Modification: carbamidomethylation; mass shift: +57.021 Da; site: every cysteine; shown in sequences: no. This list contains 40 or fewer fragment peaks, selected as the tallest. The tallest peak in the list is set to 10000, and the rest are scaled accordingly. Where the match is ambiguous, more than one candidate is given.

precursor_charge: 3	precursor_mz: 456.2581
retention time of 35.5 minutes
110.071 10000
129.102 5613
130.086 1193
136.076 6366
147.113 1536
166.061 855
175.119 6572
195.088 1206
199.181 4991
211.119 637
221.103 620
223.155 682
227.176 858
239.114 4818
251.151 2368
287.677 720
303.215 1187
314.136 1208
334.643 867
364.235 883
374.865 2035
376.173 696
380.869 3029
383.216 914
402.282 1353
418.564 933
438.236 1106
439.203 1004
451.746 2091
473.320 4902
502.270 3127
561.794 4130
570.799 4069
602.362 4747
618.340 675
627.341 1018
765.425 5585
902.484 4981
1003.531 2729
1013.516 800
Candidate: LLHTHYEAVKR
Confidence in the match: 0.99
Modifications: none
Chemical formula: C62H99N19O16
Theoretical neutral mass: 1365.7517 Da
Matched intensity: 82%
Cleavages seen: 10 of 10
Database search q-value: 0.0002
Observed mass: 1365.752 Da
Order taken from the database: none
Interpreted peaks:
110.071	H immonium
175.119	y1
136.076	Y immonium
765.425	y6
199.181	a2
902.484	y7
473.320	y4
239.114	int HT
602.362	y5
561.794	y9-H2O++
570.799	y9++
502.270	y8++
380.869	y9+++
1003.531	y8
251.151	int LH
451.746	y7++
402.282	y3
303.215	y2
627.341	y10++
418.564	y10+++
383.216	y6++
364.235	b3
227.176	b2
376.173	int HTH
223.155	int LH-CO
618.340	y10-H2O++
211.119	int HT-CO
221.103	int HT-H2O

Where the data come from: Protease for the digest: trypsin. The instrument in this experiment was Orbitrap Exploris 480; ions were fragmented by HCD.